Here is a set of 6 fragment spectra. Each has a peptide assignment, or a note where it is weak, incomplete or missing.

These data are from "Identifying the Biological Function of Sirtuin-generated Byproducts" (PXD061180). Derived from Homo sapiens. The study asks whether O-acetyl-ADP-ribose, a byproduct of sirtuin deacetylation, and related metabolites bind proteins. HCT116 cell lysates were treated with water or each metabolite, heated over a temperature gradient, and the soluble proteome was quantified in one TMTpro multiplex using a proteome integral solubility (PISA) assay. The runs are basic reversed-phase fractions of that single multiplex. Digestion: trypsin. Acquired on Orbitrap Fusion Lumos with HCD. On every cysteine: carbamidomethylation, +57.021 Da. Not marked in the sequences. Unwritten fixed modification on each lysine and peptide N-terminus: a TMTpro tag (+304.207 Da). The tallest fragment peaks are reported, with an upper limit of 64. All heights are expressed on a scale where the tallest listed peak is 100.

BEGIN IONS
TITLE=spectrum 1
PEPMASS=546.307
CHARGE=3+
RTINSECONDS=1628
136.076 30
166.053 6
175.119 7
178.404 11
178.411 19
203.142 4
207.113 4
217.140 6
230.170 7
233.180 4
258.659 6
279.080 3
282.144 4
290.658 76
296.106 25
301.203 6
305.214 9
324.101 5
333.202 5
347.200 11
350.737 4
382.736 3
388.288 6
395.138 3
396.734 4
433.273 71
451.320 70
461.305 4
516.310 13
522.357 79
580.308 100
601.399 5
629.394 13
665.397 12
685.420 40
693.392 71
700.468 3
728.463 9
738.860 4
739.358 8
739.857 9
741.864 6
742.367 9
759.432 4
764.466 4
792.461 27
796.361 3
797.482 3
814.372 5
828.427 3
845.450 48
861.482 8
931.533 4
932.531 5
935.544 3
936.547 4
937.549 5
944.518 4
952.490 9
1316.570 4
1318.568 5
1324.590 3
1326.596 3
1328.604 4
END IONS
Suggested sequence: QM(+15.99)LVCYAK
Estimated confidence: 0.99
Labelled peaks:
136.076: Y immonium
296.106: int. CY-CO
305.214: whole tag
324.101: int. CY
395.138: int. CYA
433.273: b1
451.320: y1
516.310: b2-CH4SO
522.357: y2
580.308: b2
629.394: b3-CH4SO
665.397: a3
685.420: y3
693.392: b3
728.463: b4-CH4SO
764.466: a4
792.461: b4
828.427: y4-NH3
845.450: y4
944.518: y5
952.490: b5

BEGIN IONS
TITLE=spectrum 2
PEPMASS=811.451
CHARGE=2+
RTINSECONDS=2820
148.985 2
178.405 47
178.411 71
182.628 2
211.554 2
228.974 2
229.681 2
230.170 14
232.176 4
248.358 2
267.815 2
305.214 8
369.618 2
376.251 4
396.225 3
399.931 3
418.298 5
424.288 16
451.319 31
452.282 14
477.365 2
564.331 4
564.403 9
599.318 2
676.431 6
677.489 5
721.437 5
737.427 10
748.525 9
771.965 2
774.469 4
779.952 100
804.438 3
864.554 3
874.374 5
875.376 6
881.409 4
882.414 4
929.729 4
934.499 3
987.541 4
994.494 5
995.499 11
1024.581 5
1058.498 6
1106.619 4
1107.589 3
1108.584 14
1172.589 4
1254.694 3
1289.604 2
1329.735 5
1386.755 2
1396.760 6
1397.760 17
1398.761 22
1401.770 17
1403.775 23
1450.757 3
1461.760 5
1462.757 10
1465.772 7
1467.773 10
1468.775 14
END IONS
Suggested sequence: FM(+15.99)CDALIK
Estimated confidence: 0.99
Labelled peaks:
305.214: whole tag
424.288: a1
451.319: y1
452.282: b1
564.403: y2
599.318: b2
677.489: y3
748.525: y4
874.374: b4
881.409: b5-CH4SO
882.414: b5-CH4SO isotope
994.494: b6-CH4SO
1058.498: b6
1106.619: y7-CH4SO
1107.589: b7-CH4SO

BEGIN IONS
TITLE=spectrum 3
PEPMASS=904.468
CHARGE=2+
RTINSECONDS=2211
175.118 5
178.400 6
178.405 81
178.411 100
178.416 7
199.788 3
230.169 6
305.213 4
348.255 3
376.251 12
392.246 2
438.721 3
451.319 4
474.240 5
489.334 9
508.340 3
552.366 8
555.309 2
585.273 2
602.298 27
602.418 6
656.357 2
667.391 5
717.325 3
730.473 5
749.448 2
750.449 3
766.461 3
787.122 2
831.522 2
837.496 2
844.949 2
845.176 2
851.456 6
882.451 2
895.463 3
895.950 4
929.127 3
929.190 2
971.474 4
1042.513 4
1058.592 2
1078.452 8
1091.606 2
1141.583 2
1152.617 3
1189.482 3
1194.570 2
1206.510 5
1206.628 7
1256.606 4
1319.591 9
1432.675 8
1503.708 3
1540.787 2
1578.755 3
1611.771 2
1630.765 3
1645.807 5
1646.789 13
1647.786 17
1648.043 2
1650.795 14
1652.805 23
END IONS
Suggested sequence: ALLQTMEDQGNQR
Estimated confidence: 0.99
Labelled peaks:
175.118: y1
305.213: whole tag
348.255: a1
376.251: b1
474.240: y4
489.334: b2
585.273: y5-NH3
602.298: y5
602.418: b3
717.325: y6
730.473: b4
831.522: b5
895.463: prec-H2O(2+)
895.950: prec-NH3(2+)
1078.452: y9
1091.606: b7
1189.482: y10-NH3
1206.510: y10
1206.628: b8
1319.591: y11
1432.675: y12

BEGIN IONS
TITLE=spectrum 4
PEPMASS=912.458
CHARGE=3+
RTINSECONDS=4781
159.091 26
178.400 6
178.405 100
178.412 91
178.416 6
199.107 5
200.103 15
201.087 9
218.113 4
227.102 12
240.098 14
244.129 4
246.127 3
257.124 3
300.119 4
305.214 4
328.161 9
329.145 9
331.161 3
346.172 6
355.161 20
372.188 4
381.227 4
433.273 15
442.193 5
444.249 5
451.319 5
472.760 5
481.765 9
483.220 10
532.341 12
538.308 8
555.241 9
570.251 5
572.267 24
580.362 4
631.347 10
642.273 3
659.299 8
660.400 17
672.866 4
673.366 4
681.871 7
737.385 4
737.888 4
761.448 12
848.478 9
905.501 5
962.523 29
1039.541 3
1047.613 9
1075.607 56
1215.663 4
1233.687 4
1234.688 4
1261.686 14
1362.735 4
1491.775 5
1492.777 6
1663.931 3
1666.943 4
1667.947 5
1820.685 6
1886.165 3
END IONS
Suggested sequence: QVQTSGGLWTECIAQLSPEQQA
Estimated confidence: 0.99
Labelled peaks:
159.091: W immonium
200.103: y2-H2O
201.087: y2-NH3
218.113: y2
305.214: whole tag
328.161: y3-H2O
329.145: y3-NH3
346.172: y3
355.161: int. PEQ
433.273: b1
442.193: int. SPEQ
483.220: int. PEQQ
532.341: b2
555.241: y5-NH3
572.267: y5
642.273: y6-NH3
659.299: y6
660.400: b3
761.448: b4
848.478: b5
905.501: b6
962.523: b7
1047.613: a8
1075.607: b8
1233.687: a9
1234.688: a9 isotope
1261.686: b9
1362.735: b10
1491.775: b11
1492.777: b11 isotope

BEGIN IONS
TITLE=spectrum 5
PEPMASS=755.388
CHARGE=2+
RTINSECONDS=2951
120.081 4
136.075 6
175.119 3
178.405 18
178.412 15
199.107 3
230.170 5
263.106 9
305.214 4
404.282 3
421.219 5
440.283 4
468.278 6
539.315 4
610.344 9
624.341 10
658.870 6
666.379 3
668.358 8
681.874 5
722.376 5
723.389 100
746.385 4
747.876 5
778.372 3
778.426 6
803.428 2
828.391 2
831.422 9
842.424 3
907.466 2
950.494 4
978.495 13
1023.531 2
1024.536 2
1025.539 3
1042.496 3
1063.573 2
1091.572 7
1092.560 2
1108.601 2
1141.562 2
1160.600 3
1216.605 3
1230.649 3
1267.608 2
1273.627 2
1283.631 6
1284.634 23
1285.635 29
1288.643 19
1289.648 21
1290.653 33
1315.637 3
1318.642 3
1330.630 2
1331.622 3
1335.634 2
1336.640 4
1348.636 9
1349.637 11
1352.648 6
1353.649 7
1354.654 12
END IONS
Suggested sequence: YAEYFLRPM(+15.99)
Estimated confidence: 0.55
Runners-up: YAEYFLRP(+15.99)M (0.40)
Labelled peaks, assuming the first:
120.081: F immonium
136.075: Y immonium
199.107: y2-CH4SO
263.106: y2
305.214: whole tag
440.283: a1
468.278: b1
539.315: b2
624.341: b7(2+)
668.358: b3
723.389: prec-CH4SO(2+)
746.385: prec-H2O(2+)
778.426: y6-CH4SO
803.428: a4
831.422: b4
842.424: y6
907.466: y7-CH4SO
950.494: a5
978.495: b5
1042.496: y8
1063.573: a6
1091.572: b6
1230.649: b7-NH3

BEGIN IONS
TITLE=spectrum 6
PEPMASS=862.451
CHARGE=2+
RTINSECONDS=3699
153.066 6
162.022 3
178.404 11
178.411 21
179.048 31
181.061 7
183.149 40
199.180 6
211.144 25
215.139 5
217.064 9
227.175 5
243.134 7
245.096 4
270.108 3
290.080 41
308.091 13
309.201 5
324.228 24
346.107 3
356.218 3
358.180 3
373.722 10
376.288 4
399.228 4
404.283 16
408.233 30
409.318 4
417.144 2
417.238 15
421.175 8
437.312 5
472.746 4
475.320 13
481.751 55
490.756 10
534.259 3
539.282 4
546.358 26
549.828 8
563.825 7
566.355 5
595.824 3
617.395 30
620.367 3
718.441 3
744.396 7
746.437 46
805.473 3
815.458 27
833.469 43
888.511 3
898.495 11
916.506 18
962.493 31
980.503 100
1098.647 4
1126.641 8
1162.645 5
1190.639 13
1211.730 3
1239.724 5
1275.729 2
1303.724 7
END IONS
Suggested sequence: VAAAESM(+15.99)PLLLEC
Estimated confidence: 0.99
Labelled peaks:
179.048: y1
183.149: int. PL-CO
199.180: int. LL-CO
211.144: int. PL
215.139: int. LE-CO
227.175: int. LL
243.134: int. LE
245.096: int. M(+15.99)P
290.080: y2-H2O
308.091: y2
324.228: int. PLL
356.218: int. LLE
358.180: int. M(+15.99)PL
376.288: a1
404.283: b1
421.175: y3
437.312: int. PLLL
475.320: b2
534.259: y4
546.358: b3
566.355: int. PLLLE
617.395: b4
718.441: a5
744.396: y6
746.437: b5
805.473: a6
815.458: b6-H2O
833.469: b6
916.506: b7-CH4SO
962.493: b7-H2O
980.503: b7
1126.641: b9-CH4SO
1162.645: a9
1190.639: b9
1239.724: b10-CH4SO
1275.729: a10
1303.724: b10